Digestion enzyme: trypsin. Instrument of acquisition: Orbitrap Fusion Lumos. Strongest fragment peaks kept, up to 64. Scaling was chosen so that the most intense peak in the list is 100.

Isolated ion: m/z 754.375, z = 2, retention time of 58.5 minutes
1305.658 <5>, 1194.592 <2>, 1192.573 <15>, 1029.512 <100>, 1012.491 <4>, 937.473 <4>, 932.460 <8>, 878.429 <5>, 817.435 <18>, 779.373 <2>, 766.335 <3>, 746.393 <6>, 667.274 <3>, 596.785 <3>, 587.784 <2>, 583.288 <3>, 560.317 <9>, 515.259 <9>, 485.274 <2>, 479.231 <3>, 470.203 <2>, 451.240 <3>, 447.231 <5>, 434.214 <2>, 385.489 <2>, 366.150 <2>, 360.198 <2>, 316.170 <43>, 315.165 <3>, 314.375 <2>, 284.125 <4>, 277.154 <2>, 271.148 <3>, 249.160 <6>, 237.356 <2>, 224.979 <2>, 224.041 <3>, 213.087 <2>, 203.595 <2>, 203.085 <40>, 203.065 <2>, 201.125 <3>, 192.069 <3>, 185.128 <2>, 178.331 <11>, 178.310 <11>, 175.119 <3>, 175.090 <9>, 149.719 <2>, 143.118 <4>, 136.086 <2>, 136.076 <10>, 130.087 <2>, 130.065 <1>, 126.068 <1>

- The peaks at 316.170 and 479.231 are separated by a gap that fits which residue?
  The gap amounts to 163.061; the matching residue is tyrosine (Y) at residue mass 163.063.

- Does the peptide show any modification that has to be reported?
  No, there is none to report.

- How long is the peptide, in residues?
  13 residues long.

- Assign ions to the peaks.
  1029.512: y9; 316.170: b3; 203.085: b2; 817.435: y7; 1192.573: y10; 136.076: Y immonium; 175.090: a2; 515.259: y9++; 560.317: y5; 932.460: y8; 249.160: int LY-CO; 746.393: y6; 1305.658: y11; 447.231: y4; 1012.491: y9-NH3; 284.125: int PDA; 451.240: a4; 596.785: y10++; 175.119: y1; 583.288: int PDAWL; 479.231: b4; 201.125: int LS; 213.087: int PD; 587.784: y10-H2O++; 277.154: int LY; 470.203: int PDAW; 360.198: y3; 185.128: int AL

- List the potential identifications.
  MALYPDAWLSGQR, near certain, 99%

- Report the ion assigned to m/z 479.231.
  m/z 479.231 is b4: the first 4 residues (MALY), charge 1+.

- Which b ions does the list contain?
  b2, b3 and b4.